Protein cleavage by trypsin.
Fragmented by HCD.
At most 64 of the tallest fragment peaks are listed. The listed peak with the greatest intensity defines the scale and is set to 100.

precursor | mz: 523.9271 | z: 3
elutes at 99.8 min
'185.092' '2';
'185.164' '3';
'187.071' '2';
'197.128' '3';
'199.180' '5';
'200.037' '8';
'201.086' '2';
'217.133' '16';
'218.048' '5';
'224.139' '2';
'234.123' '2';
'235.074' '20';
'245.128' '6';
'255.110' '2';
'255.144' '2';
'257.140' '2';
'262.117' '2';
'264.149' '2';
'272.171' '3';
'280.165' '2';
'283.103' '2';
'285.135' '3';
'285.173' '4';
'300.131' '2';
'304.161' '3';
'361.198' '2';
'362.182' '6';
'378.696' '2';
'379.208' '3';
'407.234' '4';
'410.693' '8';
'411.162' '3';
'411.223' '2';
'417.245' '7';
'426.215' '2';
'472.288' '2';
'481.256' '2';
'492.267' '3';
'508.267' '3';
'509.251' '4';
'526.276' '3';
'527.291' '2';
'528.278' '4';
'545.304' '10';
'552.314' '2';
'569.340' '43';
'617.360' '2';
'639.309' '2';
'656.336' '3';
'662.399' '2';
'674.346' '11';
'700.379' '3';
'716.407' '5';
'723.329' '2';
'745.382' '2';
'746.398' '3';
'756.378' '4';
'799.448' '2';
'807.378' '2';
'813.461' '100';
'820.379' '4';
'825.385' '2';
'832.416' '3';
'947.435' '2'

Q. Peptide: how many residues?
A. It has 13 residues.

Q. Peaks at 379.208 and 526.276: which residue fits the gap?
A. A difference of 147.068 is observed; it matches phenylalanine (F), residue mass 147.068.

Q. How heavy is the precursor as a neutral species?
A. The value is 1568.759 Da, the product of (m/z − 1.00728) and 3.

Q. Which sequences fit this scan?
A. QLHFPDSAEQLER
Estimated confidence: confident, 99%

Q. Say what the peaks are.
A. y5 674.346; y4 545.304; y3 417.245; b3-NH3 362.182; y4-NH3 528.278; b4-NH3 509.251; y2 304.161; y5-H2O 656.336; b3 379.208; y7 832.416; b4 526.276; b4-H2O 508.267; y6 745.382; b7 825.385; b3-H2O 361.198; y4-H2O 527.291; b2-H2O 224.139; y4-H2O^2 264.149; y8 947.435; b7-H2O 807.378
Probable co-eluting peptide: SM(+15.99)PFPSLPR [z=2] - b2 235.074; y2 272.171; y4 472.288; y5 569.340; y6 716.407; y7 813.461